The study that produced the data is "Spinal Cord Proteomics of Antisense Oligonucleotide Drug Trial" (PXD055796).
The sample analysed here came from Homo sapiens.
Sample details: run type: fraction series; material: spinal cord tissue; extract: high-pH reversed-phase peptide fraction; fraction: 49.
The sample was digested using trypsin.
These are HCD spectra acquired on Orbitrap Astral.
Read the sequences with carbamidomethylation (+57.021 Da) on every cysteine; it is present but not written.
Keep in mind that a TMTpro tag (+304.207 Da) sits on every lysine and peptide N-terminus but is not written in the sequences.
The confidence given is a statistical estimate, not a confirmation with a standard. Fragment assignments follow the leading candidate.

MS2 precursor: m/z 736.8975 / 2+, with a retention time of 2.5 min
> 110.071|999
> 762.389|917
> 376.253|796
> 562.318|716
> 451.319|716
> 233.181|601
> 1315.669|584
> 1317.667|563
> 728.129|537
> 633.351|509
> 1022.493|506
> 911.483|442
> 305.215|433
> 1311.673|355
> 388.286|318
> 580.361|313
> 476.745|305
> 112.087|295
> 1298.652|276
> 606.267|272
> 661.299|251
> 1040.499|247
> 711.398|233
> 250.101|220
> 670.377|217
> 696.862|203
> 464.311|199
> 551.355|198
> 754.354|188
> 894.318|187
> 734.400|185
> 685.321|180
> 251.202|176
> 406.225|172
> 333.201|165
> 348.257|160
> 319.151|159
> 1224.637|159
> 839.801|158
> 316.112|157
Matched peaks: y1+ = 451.319 | y2+ = 580.361 | y3+ = 711.398 | y5+ = 911.483 | b1+ = 376.253 | b3+ = 562.318 | b4+ = 633.351 | b5+ = 762.389 | b7+ = 1022.493 | a1+ = 348.257 | a5+ = 734.400 | int DAE = 316.112 | cleaved tag = 305.215
Candidates, best first:
1. AADAEMEK - confident
Modifications: only the fixed ones
Error: -2.3 ppm
Bond coverage: 6 of 7
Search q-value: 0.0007
Organism: Homo sapiens
Observed mass: 1471.780 Da
Residues whose order the peaks leave open: A2-D3